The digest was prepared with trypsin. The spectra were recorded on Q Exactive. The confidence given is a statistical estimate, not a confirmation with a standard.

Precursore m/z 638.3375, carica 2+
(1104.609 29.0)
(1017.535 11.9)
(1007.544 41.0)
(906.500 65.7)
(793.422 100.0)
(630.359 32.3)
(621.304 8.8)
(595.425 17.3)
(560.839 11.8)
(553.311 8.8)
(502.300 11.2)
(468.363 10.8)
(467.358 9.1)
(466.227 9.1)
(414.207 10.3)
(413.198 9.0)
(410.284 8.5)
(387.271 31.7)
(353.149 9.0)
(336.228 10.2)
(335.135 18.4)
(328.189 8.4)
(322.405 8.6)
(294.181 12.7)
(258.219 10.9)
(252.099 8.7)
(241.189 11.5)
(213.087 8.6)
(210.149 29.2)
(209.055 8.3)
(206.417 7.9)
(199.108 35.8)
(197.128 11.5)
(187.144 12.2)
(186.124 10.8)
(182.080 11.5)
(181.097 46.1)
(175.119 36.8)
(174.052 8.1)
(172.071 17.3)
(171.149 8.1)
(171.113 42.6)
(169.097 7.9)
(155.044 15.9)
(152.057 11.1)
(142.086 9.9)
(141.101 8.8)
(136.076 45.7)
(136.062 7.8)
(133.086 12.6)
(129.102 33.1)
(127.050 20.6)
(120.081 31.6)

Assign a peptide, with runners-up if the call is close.
GNPTLYQDLVR
Estimated confidence: 0.99

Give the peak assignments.
793.422  y6
906.500  y7
181.097  PT-18 internal
136.076  imm Y
171.113  PT-28 internal
1007.544  y8
175.119  y1
199.108  PT internal
630.359  y5
387.271  y3
1104.609  y9
172.071  b2
155.044  b2-17
502.300  y4
466.227  b5-17
353.149  b4-17
252.099  b3-17
328.189  DLV internal